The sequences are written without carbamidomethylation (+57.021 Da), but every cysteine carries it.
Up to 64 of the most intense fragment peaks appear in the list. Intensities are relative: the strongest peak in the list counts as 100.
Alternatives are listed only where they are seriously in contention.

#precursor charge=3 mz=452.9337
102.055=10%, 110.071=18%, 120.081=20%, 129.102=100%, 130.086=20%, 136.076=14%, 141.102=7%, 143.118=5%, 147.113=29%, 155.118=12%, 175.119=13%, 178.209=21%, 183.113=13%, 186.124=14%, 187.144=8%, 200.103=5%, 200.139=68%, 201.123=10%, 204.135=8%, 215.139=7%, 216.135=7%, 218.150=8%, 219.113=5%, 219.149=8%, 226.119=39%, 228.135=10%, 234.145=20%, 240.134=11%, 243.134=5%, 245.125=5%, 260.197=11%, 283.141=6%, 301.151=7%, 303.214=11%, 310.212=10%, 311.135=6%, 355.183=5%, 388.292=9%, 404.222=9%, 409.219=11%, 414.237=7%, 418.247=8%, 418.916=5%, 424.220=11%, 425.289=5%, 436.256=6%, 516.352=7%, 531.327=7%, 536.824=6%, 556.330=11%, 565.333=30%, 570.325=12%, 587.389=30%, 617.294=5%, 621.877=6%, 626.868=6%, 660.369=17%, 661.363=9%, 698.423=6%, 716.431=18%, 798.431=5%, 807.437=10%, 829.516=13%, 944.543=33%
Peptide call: no peptide assigned
Observed mass: 1355.779 Da

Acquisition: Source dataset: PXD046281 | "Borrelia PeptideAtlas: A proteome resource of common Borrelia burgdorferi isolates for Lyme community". The sample comes from Borreliella burgdorferi. Conditions of this sample: run type: fraction series; strain: B31-5A4; extract: total proteome, high pH reversed-phase fractionation; fraction: fraction 2.